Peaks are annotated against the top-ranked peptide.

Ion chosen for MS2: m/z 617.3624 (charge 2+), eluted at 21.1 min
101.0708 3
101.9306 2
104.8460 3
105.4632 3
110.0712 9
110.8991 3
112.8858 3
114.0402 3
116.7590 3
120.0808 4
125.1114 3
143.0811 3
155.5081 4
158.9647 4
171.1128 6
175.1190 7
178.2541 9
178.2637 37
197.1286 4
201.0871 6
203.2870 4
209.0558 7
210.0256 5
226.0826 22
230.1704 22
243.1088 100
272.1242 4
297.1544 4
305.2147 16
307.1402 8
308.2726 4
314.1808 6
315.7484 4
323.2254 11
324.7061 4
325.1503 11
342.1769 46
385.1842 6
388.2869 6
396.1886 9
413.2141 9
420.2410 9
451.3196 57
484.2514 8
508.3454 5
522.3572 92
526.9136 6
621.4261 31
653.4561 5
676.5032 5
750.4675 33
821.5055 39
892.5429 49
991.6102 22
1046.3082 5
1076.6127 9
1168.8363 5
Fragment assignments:
451.32	y1 +K[+304.2071]
522.36	y2 +A
621.43	y3 +V
750.47	y4 +E
821.51	y5 +A
892.54	y6 +A
991.61	y7 +V
243.11	b2 +NQ
342.18	b3 +V
413.21	b4 +A
484.25	b5 +A
226.08	b2-NH3
325.15	b3-NH3
396.19	b4-NH3
314.18	a3
143.08	internal AA
171.11	internal VA
201.09	internal AE
272.12	internal AAE
101.07	immonium Q
305.21	tag ion
Assignment: NQVAAEVAK[+304.2071] - very strong
Modifications: a TMTpro tag on K9 | Molecular formula: C47[13C]7H93N13[15N]2O17 | Precursor error: +4.3 ppm | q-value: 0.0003 | Residues whose order the peaks leave open: N1-Q2

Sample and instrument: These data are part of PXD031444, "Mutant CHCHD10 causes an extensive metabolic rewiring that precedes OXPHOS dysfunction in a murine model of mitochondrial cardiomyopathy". Species sampled: Mus musculus. Sample details: material: heart. Enzyme used for proteolysis: trypsin. Instrument used: Orbitrap Fusion Lumos. Fragmentation used: HCD.